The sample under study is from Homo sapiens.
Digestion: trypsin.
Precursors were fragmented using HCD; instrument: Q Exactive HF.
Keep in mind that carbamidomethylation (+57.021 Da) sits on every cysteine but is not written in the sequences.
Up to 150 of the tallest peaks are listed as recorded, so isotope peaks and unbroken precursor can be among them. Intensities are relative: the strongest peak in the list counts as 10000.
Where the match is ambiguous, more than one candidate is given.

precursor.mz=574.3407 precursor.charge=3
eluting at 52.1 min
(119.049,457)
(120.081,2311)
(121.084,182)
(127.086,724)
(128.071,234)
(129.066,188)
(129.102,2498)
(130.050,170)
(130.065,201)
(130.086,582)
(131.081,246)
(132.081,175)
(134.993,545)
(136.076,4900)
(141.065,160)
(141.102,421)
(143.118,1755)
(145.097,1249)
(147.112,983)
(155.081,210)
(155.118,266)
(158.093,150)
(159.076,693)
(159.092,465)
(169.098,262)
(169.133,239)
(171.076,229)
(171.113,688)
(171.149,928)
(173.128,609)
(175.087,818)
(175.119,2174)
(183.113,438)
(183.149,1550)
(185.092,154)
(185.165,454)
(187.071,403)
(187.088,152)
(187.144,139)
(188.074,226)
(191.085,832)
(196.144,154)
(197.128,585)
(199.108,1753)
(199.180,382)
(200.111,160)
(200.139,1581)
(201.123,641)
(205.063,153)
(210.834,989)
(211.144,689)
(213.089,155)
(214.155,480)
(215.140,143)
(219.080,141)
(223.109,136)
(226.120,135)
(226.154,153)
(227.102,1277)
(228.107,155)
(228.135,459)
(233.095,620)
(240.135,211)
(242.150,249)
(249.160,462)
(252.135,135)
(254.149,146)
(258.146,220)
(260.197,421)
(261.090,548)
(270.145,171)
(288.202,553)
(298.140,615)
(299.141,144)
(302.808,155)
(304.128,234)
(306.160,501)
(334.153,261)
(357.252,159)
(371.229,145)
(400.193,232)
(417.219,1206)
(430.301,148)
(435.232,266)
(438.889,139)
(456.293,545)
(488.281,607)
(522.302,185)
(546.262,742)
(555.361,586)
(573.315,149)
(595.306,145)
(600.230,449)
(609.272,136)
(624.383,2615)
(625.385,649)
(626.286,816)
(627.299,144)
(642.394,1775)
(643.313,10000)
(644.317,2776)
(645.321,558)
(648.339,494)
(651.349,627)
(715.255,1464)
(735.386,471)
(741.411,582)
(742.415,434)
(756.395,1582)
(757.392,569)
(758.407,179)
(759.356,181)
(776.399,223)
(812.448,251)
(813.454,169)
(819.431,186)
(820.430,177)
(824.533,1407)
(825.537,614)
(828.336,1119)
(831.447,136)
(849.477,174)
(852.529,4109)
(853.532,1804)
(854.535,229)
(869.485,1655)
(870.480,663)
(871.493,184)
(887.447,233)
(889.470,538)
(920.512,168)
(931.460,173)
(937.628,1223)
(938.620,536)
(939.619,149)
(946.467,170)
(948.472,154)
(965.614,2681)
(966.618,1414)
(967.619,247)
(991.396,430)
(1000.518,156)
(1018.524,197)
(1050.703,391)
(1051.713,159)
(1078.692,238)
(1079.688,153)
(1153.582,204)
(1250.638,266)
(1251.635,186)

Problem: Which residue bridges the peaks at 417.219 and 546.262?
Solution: The separation is 129.043, consistent with glutamate (E) at residue mass 129.043.

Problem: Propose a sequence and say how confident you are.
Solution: RSIVVSPILIPENQR (99%)

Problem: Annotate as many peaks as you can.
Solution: y1 at 175.12, y3 at 417.22, y4 at 546.26, y5 at 643.31, y6 at 756.40, y7 at 869.49, b4 at 456.29, b5 at 555.36, b6 at 642.39, b8 at 852.53, b9 at 965.61, b10 at 1078.69, y1-NH3 at 158.09, y3-NH3 at 400.19, y5-NH3 at 626.29, b6-H2O at 624.38, a8 at 824.53, a10 at 1050.70, b6-H2O isotope at 625.39, y5 isotope at 644.32, y5 2nd isotope at 645.32, y6 isotope at 757.39, a8 isotope at 825.54, b8 isotope at 853.53, b8 2nd isotope at 854.54, b9 isotope at 966.62, b9 2nd isotope at 967.62, a10 isotope at 1051.71, b10 isotope at 1079.69

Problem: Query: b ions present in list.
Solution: b4, b5, b6, b8, b9 and b10.

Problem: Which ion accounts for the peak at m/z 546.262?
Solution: The ion observed at m/z 546.262 is y4. It represents the last 4 residues (ENQR), charge 1+.